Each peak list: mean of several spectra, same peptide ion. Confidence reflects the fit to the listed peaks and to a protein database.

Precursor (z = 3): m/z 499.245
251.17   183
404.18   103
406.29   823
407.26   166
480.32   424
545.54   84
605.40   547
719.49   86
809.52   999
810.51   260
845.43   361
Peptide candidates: {"N[+0.9840]GEVHLNDPLAMGK": "55%"}
Peaks accounted for:
ion	m/z
y4+	406.29
y4+ 13C	407.26
b10++	545.54
y8+	845.43

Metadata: The sample originates from Zea mays. The technique used to fragment the peptides was HCD. Fragment masses are of low resolution, good to about 0.5 m/z.